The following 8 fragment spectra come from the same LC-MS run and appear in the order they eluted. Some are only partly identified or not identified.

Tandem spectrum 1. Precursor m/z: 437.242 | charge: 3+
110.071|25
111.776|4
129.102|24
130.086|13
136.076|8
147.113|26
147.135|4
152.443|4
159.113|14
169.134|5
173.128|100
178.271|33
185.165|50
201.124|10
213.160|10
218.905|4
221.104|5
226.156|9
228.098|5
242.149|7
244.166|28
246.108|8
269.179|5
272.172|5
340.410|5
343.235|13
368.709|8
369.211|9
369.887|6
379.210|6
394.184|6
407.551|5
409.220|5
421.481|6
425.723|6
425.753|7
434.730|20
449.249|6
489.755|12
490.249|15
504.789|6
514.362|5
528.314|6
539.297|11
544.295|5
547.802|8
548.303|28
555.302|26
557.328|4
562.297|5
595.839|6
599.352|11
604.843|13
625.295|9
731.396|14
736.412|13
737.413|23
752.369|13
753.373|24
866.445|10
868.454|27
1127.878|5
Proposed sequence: TVLQHSSELAPK
P(correct): 99%
Could also be: nothing close
PTMs: none
Formula: C57H96N16O19
Bonds covered: 6 of 11
Neutral mass: 1308.704 Da
Annotation:
110.071|25 imm(H)
111.776|4 none
129.102|24 y1-H2O
130.086|13 y1-NH3
136.076|8 none
147.113|26 y1
147.135|4 none
152.443|4 none
159.113|14 none
169.134|5 none
173.128|100 a2
178.271|33 none
185.165|50 VL-CO internal
201.124|10 b2
213.160|10 VL internal
218.905|4 none
221.104|5 none
226.156|9 y2-H2O
228.098|5 none
242.149|7 LQ internal
244.166|28 y2
246.108|8 none
269.179|5 none
272.172|5 none
340.410|5 none
343.235|13 none
368.709|8 none
369.211|9 none
369.887|6 none
379.210|6 LQH internal
394.184|6 none
407.551|5 none
409.220|5 none
421.481|6 none
425.723|6 y8-H2O^2
425.753|7 none
434.730|20 y8^2
449.249|6 none
489.755|12 none
490.249|15 y9-NH3^2
504.789|6 none
514.362|5 none
528.314|6 none
539.297|11 none
544.295|5 none
547.802|8 none
548.303|28 none
555.302|26 y10^2
557.328|4 y5
562.297|5 b5-NH3
595.839|6 none
599.352|11 none
604.843|13 none
625.295|9 none
731.396|14 y7
736.412|13 none
737.413|23 none
752.369|13 none
753.373|24 none
866.445|10 none
868.454|27 y8
1127.878|5 none

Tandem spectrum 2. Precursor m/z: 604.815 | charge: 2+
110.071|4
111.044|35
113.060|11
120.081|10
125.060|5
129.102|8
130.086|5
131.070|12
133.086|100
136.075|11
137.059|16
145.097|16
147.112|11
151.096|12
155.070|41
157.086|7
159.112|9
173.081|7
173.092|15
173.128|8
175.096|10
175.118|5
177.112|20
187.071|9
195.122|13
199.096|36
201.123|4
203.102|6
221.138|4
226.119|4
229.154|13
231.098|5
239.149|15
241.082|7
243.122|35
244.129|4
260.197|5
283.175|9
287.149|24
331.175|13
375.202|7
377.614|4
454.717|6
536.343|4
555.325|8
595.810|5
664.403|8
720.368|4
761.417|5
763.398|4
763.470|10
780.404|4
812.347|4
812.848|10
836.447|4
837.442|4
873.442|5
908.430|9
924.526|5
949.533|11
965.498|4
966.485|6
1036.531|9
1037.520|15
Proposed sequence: EEGEVQYLIK at M+1
P(correct): 90%
Could also be: nothing close
PTMs: none
Formula: C54H86N12O19
Bonds covered: 6 of 9
Neutral mass: 1207.615 Da (M+1 peak)
Annotation:
110.071|4 none
111.044|35 none
113.060|11 none
120.081|10 none
125.060|5 none
129.102|8 y1-H2O
130.086|5 y1-NH3
131.070|12 none
133.086|100 none
136.075|11 imm(Y)
137.059|16 none
145.097|16 none
147.112|11 y1
151.096|12 none
155.070|41 none
157.086|7 none
159.112|9 none
173.081|7 none
173.092|15 none
173.128|8 none
175.096|10 none
175.118|5 none
177.112|20 none
187.071|9 none
195.122|13 none
199.096|36 none
201.123|4 none
203.102|6 none
221.138|4 none
226.119|4 none
229.154|13 none
231.098|5 a2
239.149|15 none
241.082|7 b2-H2O
243.122|35 none
244.129|4 none
260.197|5 y2
283.175|9 none
287.149|24 none
331.175|13 none
375.202|7 none
377.614|4 none
454.717|6 none
536.343|4 y4
555.325|8 none
595.810|5 none
664.403|8 y5
720.368|4 none
761.417|5 none
763.398|4 none
763.470|10 y6
780.404|4 none
812.347|4 none
812.848|10 none
836.447|4 none
837.442|4 none
873.442|5 none
908.430|9 none
924.526|5 none
949.533|11 y8
965.498|4 none
966.485|6 none
1036.531|9 none
1037.520|15 none

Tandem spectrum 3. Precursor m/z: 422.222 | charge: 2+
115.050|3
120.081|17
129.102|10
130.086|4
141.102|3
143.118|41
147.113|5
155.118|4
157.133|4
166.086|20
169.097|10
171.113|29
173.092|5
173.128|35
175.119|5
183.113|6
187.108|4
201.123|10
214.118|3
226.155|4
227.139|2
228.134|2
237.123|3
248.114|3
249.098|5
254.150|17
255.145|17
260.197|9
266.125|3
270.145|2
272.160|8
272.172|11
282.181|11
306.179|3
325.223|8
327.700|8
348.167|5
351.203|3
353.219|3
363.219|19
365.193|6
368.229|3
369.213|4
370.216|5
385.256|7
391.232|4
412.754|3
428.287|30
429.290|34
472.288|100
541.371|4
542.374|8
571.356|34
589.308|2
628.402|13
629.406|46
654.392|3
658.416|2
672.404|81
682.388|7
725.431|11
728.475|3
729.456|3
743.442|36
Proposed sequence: unassigned
Neutral mass: 842.429 Da

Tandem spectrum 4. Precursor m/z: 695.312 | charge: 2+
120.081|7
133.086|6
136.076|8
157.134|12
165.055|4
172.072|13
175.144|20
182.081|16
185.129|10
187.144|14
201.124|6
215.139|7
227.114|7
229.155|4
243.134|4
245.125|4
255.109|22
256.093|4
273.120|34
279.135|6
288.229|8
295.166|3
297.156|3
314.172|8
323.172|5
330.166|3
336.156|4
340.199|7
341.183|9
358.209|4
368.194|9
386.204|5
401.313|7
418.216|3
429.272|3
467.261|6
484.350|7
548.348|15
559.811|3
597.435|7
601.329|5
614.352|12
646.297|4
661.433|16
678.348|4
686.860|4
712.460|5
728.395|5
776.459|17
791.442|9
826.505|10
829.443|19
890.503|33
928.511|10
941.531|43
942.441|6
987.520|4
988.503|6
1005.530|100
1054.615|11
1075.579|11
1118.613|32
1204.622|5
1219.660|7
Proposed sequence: ASNLENSTYDLY
P(correct): 80%
Could also be: nothing close
Neutral mass: 1388.609 Da
Annotation:
120.081|7 none
133.086|6 none
136.076|8 imm(Y)
157.134|12 none
165.055|4 none
172.072|13 none
175.144|20 none
182.081|16 y1
185.129|10 none
187.144|14 none
201.124|6 none
215.139|7 none
227.114|7 none
229.155|4 none
243.134|4 none
245.125|4 a3
255.109|22 b3-H2O
256.093|4 b3-NH3
273.120|34 b3
279.135|6 none
288.229|8 none
295.166|3 y2
297.156|3 none
314.172|8 none
323.172|5 none
330.166|3 none
336.156|4 none
340.199|7 none
341.183|9 none
358.209|4 a4
368.194|9 b4-H2O
386.204|5 b4
401.313|7 none
418.216|3 none
429.272|3 none
467.261|6 none
484.350|7 none
548.348|15 none
559.811|3 none
597.435|7 none
601.329|5 none
614.352|12 none
646.297|4 none
661.433|16 none
678.348|4 none
686.860|4 none
712.460|5 none
728.395|5 none
776.459|17 none
791.442|9 none
826.505|10 none
829.443|19 none
890.503|33 none
928.511|10 none
941.531|43 none
942.441|6 none
987.520|4 none
988.503|6 none
1005.530|100 none
1054.615|11 none
1075.579|11 none
1118.613|32 none
1204.622|5 none
1219.660|7 none

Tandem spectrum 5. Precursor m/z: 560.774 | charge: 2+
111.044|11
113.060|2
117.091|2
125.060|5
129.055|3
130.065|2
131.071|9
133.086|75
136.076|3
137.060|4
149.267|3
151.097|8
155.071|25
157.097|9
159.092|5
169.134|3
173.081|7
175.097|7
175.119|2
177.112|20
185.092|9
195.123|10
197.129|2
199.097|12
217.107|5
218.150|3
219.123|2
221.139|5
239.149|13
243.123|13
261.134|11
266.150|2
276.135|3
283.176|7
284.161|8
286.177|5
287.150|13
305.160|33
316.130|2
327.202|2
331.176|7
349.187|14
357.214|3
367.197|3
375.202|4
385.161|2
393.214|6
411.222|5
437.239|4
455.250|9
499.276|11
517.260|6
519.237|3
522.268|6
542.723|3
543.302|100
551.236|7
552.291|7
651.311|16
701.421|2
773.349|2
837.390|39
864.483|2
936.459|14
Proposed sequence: SPVWEEAFR
P(correct): 99%
Could also be: nothing close
PTMs: none
Formula: C52H73N13O15
Bonds covered: 6 of 8
Neutral mass: 1119.533 Da
Annotation:
111.044|11 none
113.060|2 none
117.091|2 none
125.060|5 none
129.055|3 none
130.065|2 none
131.071|9 none
133.086|75 none
136.076|3 none
137.060|4 none
149.267|3 none
151.097|8 none
155.071|25 none
157.097|9 a2
159.092|5 imm(W)
169.134|3 none
173.081|7 none
175.097|7 none
175.119|2 y1
177.112|20 none
185.092|9 b2
195.123|10 none
197.129|2 none
199.097|12 none
217.107|5 none
218.150|3 none
219.123|2 none
221.139|5 none
239.149|13 none
243.123|13 none
261.134|11 none
266.150|2 b3-H2O
276.135|3 none
283.176|7 none
284.161|8 b3
286.177|5 none
287.150|13 none
305.160|33 y2-NH3
316.130|2 none
327.202|2 none
331.176|7 none
349.187|14 none
357.214|3 none
367.197|3 none
375.202|4 none
385.161|2 none
393.214|6 none
411.222|5 none
437.239|4 none
455.250|9 none
499.276|11 none
517.260|6 y8^2
519.237|3 none
522.268|6 y4
542.723|3 none
543.302|100 none
551.236|7 none
552.291|7 none
651.311|16 y5
701.421|2 none
773.349|2 none
837.390|39 y6
864.483|2 none
936.459|14 y7

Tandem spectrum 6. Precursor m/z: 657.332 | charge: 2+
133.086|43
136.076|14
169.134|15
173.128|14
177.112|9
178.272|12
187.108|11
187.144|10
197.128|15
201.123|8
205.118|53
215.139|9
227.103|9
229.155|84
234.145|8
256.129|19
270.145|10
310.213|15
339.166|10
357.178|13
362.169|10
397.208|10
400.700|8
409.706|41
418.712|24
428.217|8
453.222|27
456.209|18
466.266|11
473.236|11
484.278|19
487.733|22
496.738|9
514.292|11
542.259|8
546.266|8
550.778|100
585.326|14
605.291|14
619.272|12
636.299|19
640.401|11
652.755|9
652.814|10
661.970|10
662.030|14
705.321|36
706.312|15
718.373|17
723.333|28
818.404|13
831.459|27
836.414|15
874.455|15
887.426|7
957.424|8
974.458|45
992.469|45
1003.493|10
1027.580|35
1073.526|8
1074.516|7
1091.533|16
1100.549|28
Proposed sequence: QSSGLYSLSSVVS
P(correct): 90%
Could also be: nothing close
PTMs: none
Formula: C56H92N14O22
Bonds covered: 5 of 12
Neutral mass: 1312.649 Da
Annotation:
133.086|43 none
136.076|14 imm(Y)
169.134|15 none
173.128|14 none
177.112|9 none
178.272|12 none
187.108|11 y2-H2O
187.144|10 none
197.128|15 none
201.123|8 none
205.118|53 y2
215.139|9 none
227.103|9 none
229.155|84 none
234.145|8 none
256.129|19 none
270.145|10 none
310.213|15 none
339.166|10 none
357.178|13 none
362.169|10 none
397.208|10 none
400.700|8 none
409.706|41 none
418.712|24 none
428.217|8 none
453.222|27 none
456.209|18 b5-NH3
466.266|11 none
473.236|11 b5
484.278|19 none
487.733|22 none
496.738|9 none
514.292|11 none
542.259|8 none
546.266|8 none
550.778|100 none
585.326|14 none
605.291|14 none
619.272|12 b6-NH3
636.299|19 b6
640.401|11 none
652.755|9 none
652.814|10 none
661.970|10 none
662.030|14 none
705.321|36 b7-H2O
706.312|15 b7-NH3
718.373|17 none
723.333|28 b7
818.404|13 b8-H2O
831.459|27 none
836.414|15 b8
874.455|15 none
887.426|7 none
957.424|8 none
974.458|45 none
992.469|45 b10-H2O
1003.493|10 none
1027.580|35 none
1073.526|8 none
1074.516|7 none
1091.533|16 b11-H2O
1100.549|28 none

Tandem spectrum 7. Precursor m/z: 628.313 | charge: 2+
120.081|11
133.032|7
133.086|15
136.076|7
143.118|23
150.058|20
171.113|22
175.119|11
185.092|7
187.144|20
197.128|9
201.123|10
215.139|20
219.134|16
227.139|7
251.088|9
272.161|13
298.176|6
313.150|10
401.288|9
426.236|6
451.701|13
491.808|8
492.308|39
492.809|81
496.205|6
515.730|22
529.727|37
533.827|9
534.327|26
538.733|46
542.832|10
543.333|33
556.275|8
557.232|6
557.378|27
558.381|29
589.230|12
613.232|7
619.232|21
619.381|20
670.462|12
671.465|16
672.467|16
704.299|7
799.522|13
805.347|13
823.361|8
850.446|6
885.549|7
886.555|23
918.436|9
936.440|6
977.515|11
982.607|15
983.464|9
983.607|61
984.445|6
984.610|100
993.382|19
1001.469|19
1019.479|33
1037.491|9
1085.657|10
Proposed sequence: GSGSGTQFTLTIS
P(correct): 85%
Could also be: nothing close
PTMs: none
Formula: C53H86N14O21
Bonds covered: 3 of 12
Neutral mass: 1254.611 Da
Annotation:
120.081|11 imm(F)
133.032|7 none
133.086|15 none
136.076|7 none
143.118|23 none
150.058|20 none
171.113|22 none
175.119|11 none
185.092|7 none
187.144|20 none
197.128|9 none
201.123|10 y2-H2O
215.139|20 none
219.134|16 y2
227.139|7 none
251.088|9 none
272.161|13 none
298.176|6 none
313.150|10 none
401.288|9 none
426.236|6 none
451.701|13 none
491.808|8 none
492.308|39 none
492.809|81 none
496.205|6 none
515.730|22 none
529.727|37 none
533.827|9 none
534.327|26 none
538.733|46 none
542.832|10 none
543.333|33 none
556.275|8 none
557.232|6 b7-H2O
557.378|27 none
558.381|29 none
589.230|12 none
613.232|7 none
619.232|21 none
619.381|20 none
670.462|12 none
671.465|16 none
672.467|16 none
704.299|7 b8-H2O
799.522|13 none
805.347|13 b9-H2O
823.361|8 b9
850.446|6 none
885.549|7 none
886.555|23 none
918.436|9 b10-H2O
936.440|6 b10
977.515|11 none
982.607|15 none
983.464|9 none
983.607|61 none
984.445|6 none
984.610|100 none
993.382|19 none
1001.469|19 none
1019.479|33 b11-H2O
1037.491|9 b11
1085.657|10 none

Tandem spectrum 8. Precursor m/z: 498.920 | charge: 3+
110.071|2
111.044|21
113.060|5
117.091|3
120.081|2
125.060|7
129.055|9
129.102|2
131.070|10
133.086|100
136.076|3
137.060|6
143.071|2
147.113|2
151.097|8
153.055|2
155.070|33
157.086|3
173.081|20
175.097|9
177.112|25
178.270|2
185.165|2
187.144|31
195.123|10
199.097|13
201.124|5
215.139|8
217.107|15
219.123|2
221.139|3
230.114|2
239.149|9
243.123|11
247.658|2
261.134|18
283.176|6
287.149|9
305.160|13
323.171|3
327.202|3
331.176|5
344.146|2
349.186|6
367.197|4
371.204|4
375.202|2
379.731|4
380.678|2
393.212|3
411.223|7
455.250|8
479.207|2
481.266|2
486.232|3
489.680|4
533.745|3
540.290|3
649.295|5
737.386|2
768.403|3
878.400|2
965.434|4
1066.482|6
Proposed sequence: RPFSQC[+45.9877]LSTIISP
P(correct): 30%
Could also be: nothing close
Neutral mass: 1493.738 Da
Annotation:
110.071|2 none
111.044|21 none
113.060|5 none
117.091|3 none
120.081|2 imm(F)
125.060|7 none
129.055|9 none
129.102|2 none
131.070|10 none
133.086|100 none
136.076|3 none
137.060|6 none
143.071|2 none
147.113|2 none
151.097|8 none
153.055|2 none
155.070|33 none
157.086|3 none
173.081|20 none
175.097|9 none
177.112|25 none
178.270|2 none
185.165|2 none
187.144|31 none
195.123|10 none
199.097|13 none
201.124|5 none
215.139|8 none
217.107|15 none
219.123|2 none
221.139|3 none
230.114|2 none
239.149|9 none
243.123|11 none
247.658|2 none
261.134|18 none
283.176|6 none
287.149|9 none
305.160|13 none
323.171|3 none
327.202|3 none
331.176|5 none
344.146|2 none
349.186|6 none
367.197|4 none
371.204|4 none
375.202|2 none
379.731|4 none
380.678|2 none
393.212|3 none
411.223|7 none
455.250|8 none
479.207|2 none
481.266|2 none
486.232|3 none
489.680|4 none
533.745|3 b9^2
540.290|3 none
649.295|5 none
737.386|2 none
768.403|3 none
878.400|2 b7
965.434|4 b8
1066.482|6 b9

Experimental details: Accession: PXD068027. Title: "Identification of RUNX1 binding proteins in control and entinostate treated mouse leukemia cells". Sampled organism(s): Mus musculus. Recorded for this sample: strain: CM+ leukemia cells (Cbfb+/56M, Mx1-Cre+), mixed C57BL/6;129S background; material: leukemia cells, nuclear lysate; health: acute myeloid leukemia; treatment: vehicle (DMSO); time: 24 h; extract: anti-RUNX1 immunoprecipitation. The proteins underwent trypsin digestion. For these measurements the instrument was Orbitrap Fusion Lumos and fragmentation was done by HCD.